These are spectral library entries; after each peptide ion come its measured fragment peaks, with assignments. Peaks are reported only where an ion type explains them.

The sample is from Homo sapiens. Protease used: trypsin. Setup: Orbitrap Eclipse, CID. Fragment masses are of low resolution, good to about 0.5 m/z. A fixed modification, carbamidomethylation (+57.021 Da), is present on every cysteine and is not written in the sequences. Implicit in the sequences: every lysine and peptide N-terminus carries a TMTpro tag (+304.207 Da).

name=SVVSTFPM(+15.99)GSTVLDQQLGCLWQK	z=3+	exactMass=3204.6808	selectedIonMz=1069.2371
Product m/z|abundance|Ion
1513.8|23|b12
1378.3|34|b22 2+
1305.3|19|b21-H2O 2+
1226.5|19|b9
1221.2|36|b20 2+
1209.7|28|y7 13C
1208.7|51|y7
1164.9|41|b19 2+
1141.4|62|y17 2+
1096.5|43|y6 13C
1095.5|77|y6
1084.8|20|b18 2+
1056.2|46|b17 2+
1039.5|22|y5 13C
1038.6|27|y5
999.7|40|b16 2+
926.5|29|b6 13C
925.5|100|b6
878.5|38|y4
778.5|23|b5
765.5|86|y3
748.5|32|b12-H2O 2+ or y3-NH3
590.4|29|b3
579.4|68|y2
451.4|45|y1
//
Confidence in the match: secure

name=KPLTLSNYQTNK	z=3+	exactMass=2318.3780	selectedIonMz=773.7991
Product m/z|abundance|Ion
1582.7|17|y11
1158.6|19|y7
1071.4|28|y6
957.5|18|y5
878.3|33|b10 2+
869.2|15|b10-H2O 2+
827.6|100|b9 2+
794.4|40|y4
763.7|44|b8 2+
737.4|30|b1
682.0|84|b7 2+
667.3|18|y3 13C
666.3|64|y3
625.0|27|b6 2+
581.4|50|b5 2+
565.2|28|y2
547.3|23|y2-H2O
451.3|15|y1
418.2|13|b2 2+
369.2|39|b1 2+
//
Confidence in the match: secure

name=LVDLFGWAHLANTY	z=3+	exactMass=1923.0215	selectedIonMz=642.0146
Product m/z|abundance|Ion
949.6|9|b6
892.6|7|b5
872.1|88|b13 2+
863.2|13|b13-H2O 2+
821.4|40|b12 2+
764.6|100|b11 2+
746.5|5|b4 13C
745.5|22|b4
729.0|19|b10 2+
672.5|10|b9 2+
614.4|6|b3-H2O
604.0|8|b8 2+
568.4|5|b7 2+
508.0|8|y9-H2O 2+
379.1|11|y3-H2O
//
Confidence in the match: secure

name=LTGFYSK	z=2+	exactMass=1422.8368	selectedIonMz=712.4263
Product m/z|abundance|Ion
1007.5|31|y6 13C
1006.4|100|y6
973.5|18|b6
906.5|16|y5 13C
905.5|46|y5
886.5|37|b5
858.5|6|a5
848.4|14|y4
723.4|22|b4
703.5|27|precursor-H2O 2+
702.4|6|y3 13C
701.4|33|y3
576.3|18|b3
538.3|35|y2
519.3|33|b2
452.3|5|y1 13C
451.3|25|y1
419.3|7|b1 13C
418.3|58|b1
390.3|16|a1
//
Confidence in the match: secure

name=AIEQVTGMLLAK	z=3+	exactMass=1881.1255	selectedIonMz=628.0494
Product m/z|abundance|Ion
1134.5|2|b8
845.5|2|b5
746.5|3|b4
716.6|100|b11 2+
681.1|90|b10 2+
636.4|2|y3 13C
635.4|7|y3
567.9|47|b8 2+
523.3|7|y2 13C
522.3|39|y2
504.3|5|y2-H2O
502.5|12|b7 2+
493.4|10|b7-H2O 2+
452.3|9|y1 13C
451.3|55|y1
//
Confidence in the match: secure